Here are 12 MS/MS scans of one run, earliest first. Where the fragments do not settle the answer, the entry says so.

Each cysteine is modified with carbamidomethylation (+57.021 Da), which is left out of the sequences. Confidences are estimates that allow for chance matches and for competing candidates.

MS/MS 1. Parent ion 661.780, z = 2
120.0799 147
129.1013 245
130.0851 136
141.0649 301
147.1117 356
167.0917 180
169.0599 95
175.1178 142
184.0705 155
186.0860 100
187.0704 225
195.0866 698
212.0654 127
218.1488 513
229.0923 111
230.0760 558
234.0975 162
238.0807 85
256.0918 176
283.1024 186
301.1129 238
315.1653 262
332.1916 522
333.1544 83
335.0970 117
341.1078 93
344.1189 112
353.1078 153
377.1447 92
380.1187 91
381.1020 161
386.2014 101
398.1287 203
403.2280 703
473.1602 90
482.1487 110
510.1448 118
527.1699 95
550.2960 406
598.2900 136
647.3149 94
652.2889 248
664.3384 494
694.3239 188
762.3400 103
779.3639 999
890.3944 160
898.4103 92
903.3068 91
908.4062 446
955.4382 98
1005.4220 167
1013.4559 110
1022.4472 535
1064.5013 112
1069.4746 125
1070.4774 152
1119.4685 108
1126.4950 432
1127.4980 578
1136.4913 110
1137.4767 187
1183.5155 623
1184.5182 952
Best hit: AN[+0.9840]NNEDNFANAK
Confidence in the match: leaning
Other contenders: ANN[+0.9840]NEDNFANAK (doubtful)
These differ only in where the modification sits.
Ion assignments under the best match: 779.3639 y7, 403.2280 y4, 230.0760 int N[+0.9840]N, 1022.4472 y9, 332.1916 y3, 218.1488 y2, 664.3384 y6, 908.4062 y8, 550.2960 y5, 147.1117 y1, 315.1653 y3-NH3, 129.1013 y1-H2O, 301.1129 b3, 187.0704 b2, 398.1287 b4-NH3, 283.1024 b3-H2O, 1005.4220 y9-NH3, 890.3944 y8-H2O, 120.0799 immonium F, 130.0851 y1-NH3, 344.1189 int N[+0.9840]NN, 229.0923 int NN, 1136.4913 y10, 1119.4685 y10-NH3, 762.3400 y7-NH3, 386.2014 y4-NH3, 186.0860 int AN, 169.0599 b2-H2O, 527.1699 b5-NH3, 647.3149 y6-NH3, 377.1447 int DNF, 903.3068 b8-NH3, 473.1602 int N[+0.9840]NNE, 333.1544 int NFA

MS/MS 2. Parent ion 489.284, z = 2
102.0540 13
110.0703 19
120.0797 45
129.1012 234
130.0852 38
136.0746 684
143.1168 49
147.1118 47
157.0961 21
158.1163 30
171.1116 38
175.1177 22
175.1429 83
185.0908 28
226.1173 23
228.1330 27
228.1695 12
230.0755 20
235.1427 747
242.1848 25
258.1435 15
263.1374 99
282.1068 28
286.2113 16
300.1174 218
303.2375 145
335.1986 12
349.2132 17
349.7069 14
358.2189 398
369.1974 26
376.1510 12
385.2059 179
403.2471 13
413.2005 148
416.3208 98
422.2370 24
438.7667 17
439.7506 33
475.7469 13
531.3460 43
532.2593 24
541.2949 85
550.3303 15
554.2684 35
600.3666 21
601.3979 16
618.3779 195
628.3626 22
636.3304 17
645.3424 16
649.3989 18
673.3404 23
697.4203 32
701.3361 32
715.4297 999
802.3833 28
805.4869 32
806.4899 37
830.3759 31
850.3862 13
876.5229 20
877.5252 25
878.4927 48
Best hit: VYPSDIK[+28.0313]K
Confidence in the match: fairly confident
Calculated monoisotopic mass: 976.5593 Da
Intensity explained: 78%
Ion assignments: 715.4297 y6, 235.1427 a2, 136.0746 immonium Y, 358.2189 y6++, 129.1012 y1-H2O, 300.1174 int PSD, 618.3779 y5, 413.2005 int PSDI, 303.2375 y2, 263.1374 b2, 416.3208 y3, 878.4927 y7, 147.1118 y1, 531.3460 y4, 130.0852 y1-NH3, 439.7506 y7++, 697.4203 y6-H2O, 185.0908 int PS, 282.1068 int PSD-H2O, 157.0961 int PS-CO, 600.3666 y5-H2O, 349.2132 y6-H2O++, 286.2113 y2-NH3, 349.7069 y6-NH3++

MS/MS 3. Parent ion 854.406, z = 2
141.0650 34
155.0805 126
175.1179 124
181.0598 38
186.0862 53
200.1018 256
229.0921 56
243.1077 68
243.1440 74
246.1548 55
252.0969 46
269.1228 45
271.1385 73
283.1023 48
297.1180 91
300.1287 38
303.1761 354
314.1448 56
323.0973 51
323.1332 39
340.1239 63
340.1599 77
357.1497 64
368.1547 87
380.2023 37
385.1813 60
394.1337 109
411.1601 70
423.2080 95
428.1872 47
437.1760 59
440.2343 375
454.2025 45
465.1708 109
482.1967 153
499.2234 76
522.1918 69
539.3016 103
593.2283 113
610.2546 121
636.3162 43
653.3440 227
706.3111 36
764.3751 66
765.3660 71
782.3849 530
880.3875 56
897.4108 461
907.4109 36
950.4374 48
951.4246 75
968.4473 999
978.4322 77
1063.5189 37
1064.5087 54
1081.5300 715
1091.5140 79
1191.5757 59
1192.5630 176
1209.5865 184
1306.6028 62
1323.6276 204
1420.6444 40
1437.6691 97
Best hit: AGAANNQLADENVHGAR
Confidence in the match: confident
Calculated monoisotopic mass: 1706.8085 Da
Intensity explained: 81%
Ion assignments: 968.4473 y9, 1081.5300 y10, 782.3849 y7, 897.4108 y8, 440.2343 y4, 303.1761 y3, 200.1018 b3, 653.3440 y6, 1323.6276 y12, 1209.5865 y11, 1192.5630 y11-NH3, 482.1967 b6-NH3, 175.1179 y1, 610.2546 b7-NH3, 539.3016 y5, 1437.6691 y13, 423.2080 y4-NH3, 368.1547 b5-NH3, 499.2234 b6, 951.4246 y9-NH3, 243.1440 a4, 271.1385 b4, 765.3660 y7-NH3, 243.1077 int NQ, 764.3751 y7-H2O, 357.1497 int NNQ, 1306.6028 y12-NH3, 385.1813 b5, 1191.5757 y11-H2O, 314.1448 int GAAN, 880.3875 y8-NH3, 229.0921 int NN, 246.1548 y2, 1064.5087 y10-NH3, 186.0862 int AN, 950.4374 y9-H2O, 428.1872 int ANNQ, 636.3162 y6-NH3, 1420.6444 y13-NH3, 300.1287 int ANN, 1063.5189 y10-H2O

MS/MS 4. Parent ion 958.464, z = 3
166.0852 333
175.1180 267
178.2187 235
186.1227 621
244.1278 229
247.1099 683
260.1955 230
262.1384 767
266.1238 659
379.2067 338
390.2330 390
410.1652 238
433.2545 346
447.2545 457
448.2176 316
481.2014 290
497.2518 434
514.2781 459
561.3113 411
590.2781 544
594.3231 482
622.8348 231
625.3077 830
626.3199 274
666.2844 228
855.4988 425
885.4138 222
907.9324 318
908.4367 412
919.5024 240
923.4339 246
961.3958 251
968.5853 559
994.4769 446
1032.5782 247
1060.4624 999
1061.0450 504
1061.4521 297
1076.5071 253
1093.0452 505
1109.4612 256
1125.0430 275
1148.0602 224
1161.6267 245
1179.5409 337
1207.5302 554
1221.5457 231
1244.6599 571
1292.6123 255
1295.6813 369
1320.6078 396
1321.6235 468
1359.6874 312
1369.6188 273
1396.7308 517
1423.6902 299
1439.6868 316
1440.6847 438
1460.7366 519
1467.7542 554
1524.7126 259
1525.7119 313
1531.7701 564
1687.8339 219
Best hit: VM[+15.9949]IHQPSGGAQGVATDM[+31.9898]EINLREMLK
Confidence in the match: doubtful
Other contenders: VM[+15.9949]IHQPSGGAQGVATDMEINLREM[+31.9898]LK (doubtful)
These differ only in where the modification sits.
Ion assignments under the best match: 625.3077 b5, 247.1099 b2, 590.2781 b12++, 994.4769 b10, 497.2518 b4, 561.3113 b5-CH4SO, 433.2545 b4-CH4SO, 1179.5409 b12, 1423.6902 y11, 1125.0430 y21++, 1076.5071 y20++, 923.4339 b9, 260.1955 y2

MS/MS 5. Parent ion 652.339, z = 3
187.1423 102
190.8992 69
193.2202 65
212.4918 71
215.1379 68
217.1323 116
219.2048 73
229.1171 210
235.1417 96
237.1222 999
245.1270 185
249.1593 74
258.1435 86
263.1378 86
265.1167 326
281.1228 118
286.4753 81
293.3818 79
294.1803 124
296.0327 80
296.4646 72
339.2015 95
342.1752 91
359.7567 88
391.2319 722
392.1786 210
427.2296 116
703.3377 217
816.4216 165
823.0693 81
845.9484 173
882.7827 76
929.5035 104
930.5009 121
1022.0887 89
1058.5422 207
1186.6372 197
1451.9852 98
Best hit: TYVEYIKELIFEHE[+14.0157]K
Confidence in the match: leaning
Other contenders: TYVEYIKELIFE[+14.0157]HEK (doubtful)
These differ only in where the modification sits.
Ion assignments under the best match: 237.1222 a2, 265.1167 b2, 703.3377 y5, 229.1171 int VE, 392.1786 int YVE, 1058.5422 y8, 1186.6372 y9, 845.9484 y13++, 816.4216 y6, 930.5009 y7 M+1, 281.1228 int HE[+14.0157], 427.2296 y3, 929.5035 y7, 235.1417 int YV-CO, 263.1378 int YV, 258.1435 int KE

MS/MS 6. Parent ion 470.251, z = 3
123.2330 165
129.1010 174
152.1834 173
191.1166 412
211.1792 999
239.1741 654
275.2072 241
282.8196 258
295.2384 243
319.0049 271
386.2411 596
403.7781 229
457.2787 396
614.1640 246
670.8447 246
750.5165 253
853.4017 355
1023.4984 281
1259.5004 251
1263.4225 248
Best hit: [+26.0157]-IVFAVFDNSDKK
Confidence in the match: tentative
Ion assignments: 211.1792 a2, 239.1741 b2, 386.2411 b3, 457.2787 b4, 853.4017 y7, 1023.4984 y9, 275.2072 y2, 129.1010 y1-H2O

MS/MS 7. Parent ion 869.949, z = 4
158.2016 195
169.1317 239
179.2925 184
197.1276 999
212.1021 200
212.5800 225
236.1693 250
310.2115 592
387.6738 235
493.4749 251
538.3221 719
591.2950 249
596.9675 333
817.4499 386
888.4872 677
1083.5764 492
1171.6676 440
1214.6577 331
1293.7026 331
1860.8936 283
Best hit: [+26.0157]-IGILDASECPPTFGVPHDM[+15.9949]IIGIIAGGDTAIRK
Confidence in the match: doubtful
Ion assignments: 197.1276 b2, 538.3221 b5, 888.4872 y9, 310.2115 b3, 1171.6676 y12, 817.4499 y8, 169.1317 a2

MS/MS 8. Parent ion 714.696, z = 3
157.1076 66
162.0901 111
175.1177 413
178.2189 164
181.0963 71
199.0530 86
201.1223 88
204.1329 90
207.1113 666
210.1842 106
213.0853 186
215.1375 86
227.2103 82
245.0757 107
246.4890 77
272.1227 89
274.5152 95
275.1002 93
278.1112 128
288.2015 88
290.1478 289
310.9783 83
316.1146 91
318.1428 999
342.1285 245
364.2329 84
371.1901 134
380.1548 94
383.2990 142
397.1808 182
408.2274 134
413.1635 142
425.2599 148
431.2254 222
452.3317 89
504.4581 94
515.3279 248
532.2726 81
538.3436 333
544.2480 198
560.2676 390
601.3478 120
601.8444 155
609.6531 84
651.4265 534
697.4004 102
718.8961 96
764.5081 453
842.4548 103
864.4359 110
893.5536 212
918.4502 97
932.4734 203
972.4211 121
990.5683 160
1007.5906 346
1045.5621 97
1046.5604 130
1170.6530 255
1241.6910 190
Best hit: [+26.0157]-YQIEPDEAYNEIILHIR
Confidence in the match: fairly confident
Calculated monoisotopic mass: 2141.0793 Da
Intensity explained: 61%
Ion assignments: 318.1428 b2, 651.4265 y5, 764.5081 y6, 175.1177 y1, 560.2676 b4, 1007.5906 y8, 538.3436 y4, 290.1478 a2, 1170.6530 y9, 342.1285 int EPD, 431.2254 b3, 893.5536 y7, 1241.6910 y10, 213.0853 int PD, 990.5683 y8-NH3, 425.2599 y3, 413.1635 int PDEA, 371.1901 int QIE, 408.2274 y3-NH3, 278.1112 int YN, 972.4211 b8, 162.0901 a1, 245.0757 int DE, 316.1146 int DEA, 288.2015 y2, 364.2329 int ILH, 532.2726 a4, 157.1076 y1-H2O

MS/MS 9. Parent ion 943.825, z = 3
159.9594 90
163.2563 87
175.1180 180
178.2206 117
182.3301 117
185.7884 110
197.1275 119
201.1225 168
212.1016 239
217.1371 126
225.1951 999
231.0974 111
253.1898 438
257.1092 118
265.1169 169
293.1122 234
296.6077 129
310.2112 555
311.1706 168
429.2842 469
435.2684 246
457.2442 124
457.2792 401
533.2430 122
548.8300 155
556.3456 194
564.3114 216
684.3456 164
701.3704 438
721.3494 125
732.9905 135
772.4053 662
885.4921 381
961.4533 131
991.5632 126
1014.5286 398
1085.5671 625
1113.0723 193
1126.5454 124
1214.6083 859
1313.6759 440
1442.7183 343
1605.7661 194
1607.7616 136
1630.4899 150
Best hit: [+26.0157]-LLGFVKPNVTEYEVEAELAHEFIR
Confidence in the match: fairly confident
Calculated monoisotopic mass: 2828.4749 Da
Intensity explained: 77%
Ion assignments: 225.1951 a2, 1214.6083 y10, 772.4053 y6, 1085.5671 y9, 310.2112 b3, 429.2842 a4, 1313.6759 y11, 253.1898 b2, 701.3704 y5, 457.2792 b4, 1014.5286 y8, 885.4921 y7, 1442.7183 y12, 435.2684 y3, 212.1016 int PN, 293.1122 int EY, 564.3114 y4, 556.3456 b5, 175.1180 y1, 265.1169 int EY-CO, 201.1225 int VT, 311.1706 int PNV, 684.3456 y5-NH3, 231.0974 int TE

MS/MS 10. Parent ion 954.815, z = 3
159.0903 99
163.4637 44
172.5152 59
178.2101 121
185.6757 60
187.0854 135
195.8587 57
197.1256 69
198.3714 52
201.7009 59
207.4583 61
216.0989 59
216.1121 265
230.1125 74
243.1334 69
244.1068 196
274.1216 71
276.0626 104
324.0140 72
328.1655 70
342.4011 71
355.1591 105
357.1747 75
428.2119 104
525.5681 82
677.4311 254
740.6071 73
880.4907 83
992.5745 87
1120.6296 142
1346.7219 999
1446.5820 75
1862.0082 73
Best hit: GWNCLENALESLKPEQLSDIIYIR with an M+1 precursor
Confidence in the match: tentative
Ion assignments: 1346.7219 y11, 216.1121 a2, 677.4311 y5, 244.1068 b2, 1120.6296 y9, 355.1591 int PEQ, 428.2119 int LENA, 159.0903 immonium W, 992.5745 y8, 357.1747 int LEN, 274.1216 int CL, 243.1334 int LE

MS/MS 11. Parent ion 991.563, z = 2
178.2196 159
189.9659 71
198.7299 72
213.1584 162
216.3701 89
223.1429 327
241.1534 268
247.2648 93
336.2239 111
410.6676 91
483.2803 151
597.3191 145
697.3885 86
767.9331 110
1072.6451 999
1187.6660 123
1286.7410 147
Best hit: [+26.0157]-ITIENVVDPSIIGGFILR
Confidence in the match: tentative
Ion assignments: 1072.6451 y10, 223.1429 b2-H2O, 241.1534 b2, 213.1584 a2, 483.2803 b4, 1286.7410 y12, 597.3191 b5, 1187.6660 y11, 336.2239 b3-H2O

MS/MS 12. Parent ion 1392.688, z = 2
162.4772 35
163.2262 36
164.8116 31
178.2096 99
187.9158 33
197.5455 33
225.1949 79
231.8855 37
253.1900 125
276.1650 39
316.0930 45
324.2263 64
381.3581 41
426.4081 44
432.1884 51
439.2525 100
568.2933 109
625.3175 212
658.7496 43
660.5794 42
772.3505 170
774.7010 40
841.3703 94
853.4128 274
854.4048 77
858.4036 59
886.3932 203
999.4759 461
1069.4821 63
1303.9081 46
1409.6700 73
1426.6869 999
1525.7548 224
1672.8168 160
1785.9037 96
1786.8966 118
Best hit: [+26.0157]-LLADEGM[+15.9949]NILFVPFLTDTQNAYTR
Confidence in the match: fairly confident
Calculated monoisotopic mass: 2783.3840 Da
Intensity explained: 83%
Ion assignments: 1426.6869 y12, 999.4759 b9, 853.4128 y7, 1525.7548 y13, 625.3175 b6, 886.3932 b8, 772.3505 b7, 1672.8168 y14, 253.1900 b2, 1786.8966 y15 M+1, 568.2933 b5, 439.2525 b4, 1785.9037 y15, 225.1949 a2, 1409.6700 y12-NH3, 324.2263 b3, 1069.4821 y9, 858.4036 a8, 432.1884 int GM[+15.9949]NI, 276.1650 y2

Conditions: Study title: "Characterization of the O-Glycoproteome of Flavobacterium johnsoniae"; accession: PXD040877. Sample species: Flavobacterium johnsoniae UW101. Experimental condition: strain: UW101; material: soluble fraction; extract: SDS-PAGE gel bands, trypsin digest. The protein sample was treated with trypsin for digestion. Source instrument: Orbitrap Fusion Lumos.